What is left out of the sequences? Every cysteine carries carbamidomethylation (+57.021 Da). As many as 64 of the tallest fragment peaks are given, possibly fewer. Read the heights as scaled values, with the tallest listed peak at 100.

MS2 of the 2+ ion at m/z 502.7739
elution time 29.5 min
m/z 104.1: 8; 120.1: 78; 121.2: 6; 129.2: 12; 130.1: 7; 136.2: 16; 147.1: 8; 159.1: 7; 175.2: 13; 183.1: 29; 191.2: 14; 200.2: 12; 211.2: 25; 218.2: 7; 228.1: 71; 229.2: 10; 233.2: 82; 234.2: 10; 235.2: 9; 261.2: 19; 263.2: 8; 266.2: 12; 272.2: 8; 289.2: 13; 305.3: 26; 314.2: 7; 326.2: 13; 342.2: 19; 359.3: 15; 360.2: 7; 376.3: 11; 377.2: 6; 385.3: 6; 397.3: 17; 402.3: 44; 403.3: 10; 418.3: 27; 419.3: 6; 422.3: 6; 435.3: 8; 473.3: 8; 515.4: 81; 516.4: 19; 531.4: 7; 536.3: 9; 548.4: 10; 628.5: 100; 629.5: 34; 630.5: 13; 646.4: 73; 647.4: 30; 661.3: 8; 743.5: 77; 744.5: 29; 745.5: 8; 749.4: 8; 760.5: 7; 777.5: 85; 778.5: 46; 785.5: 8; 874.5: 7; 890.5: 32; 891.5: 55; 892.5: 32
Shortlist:
* LNMMLLNR, 0.99
Calculated monoisotopic mass: 1003.5307 Da
Precursor error: +2.5 ppm
Matched intensity: 46%
Bond coverage: 7 of 7
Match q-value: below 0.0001
Source protein: Uncharacterized protein (Nmar_1475, A9A4R7)
Taxon: Nitrosopumilus maritimus
Peak annotations: 104.1 Imm-M; 175.2 y1+; 200.2 a2+; 211.2 b2-NH3+; 228.1 b2+; 272.2 y2-NH3+; 289.2 y2+; 342.2 b3-NH3+; 359.3 b3+; 385.3 y3-NH3+; 402.3 y3+; 403.3 y3+ isotope; 473.3 b4-NH3+; 515.4 y4+; 516.4 y4+ isotope; 646.4 y5+; 647.4 y5+ isotope; 760.5 y6-NH3+; 777.5 y6+; 778.5 y6+ isotope; 874.5 y7-NH3+; 891.5 y7+; 892.5 y7+ isotope

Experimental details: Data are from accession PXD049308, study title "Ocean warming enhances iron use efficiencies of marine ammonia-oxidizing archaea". Derived from Nitrosopumilus maritimus SCM1. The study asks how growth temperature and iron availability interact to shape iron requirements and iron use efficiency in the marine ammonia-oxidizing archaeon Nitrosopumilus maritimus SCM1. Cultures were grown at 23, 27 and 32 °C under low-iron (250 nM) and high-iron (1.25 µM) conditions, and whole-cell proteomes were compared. Conditions of this sample: strain: SCM1; material: whole cells; medium: trace metal clean medium with 1 mM ammonia. Peptides were generated by digestion with trypsin. Instrument | Orbitrap Fusion. Expect fragment mass errors of up to 0.5 m/z.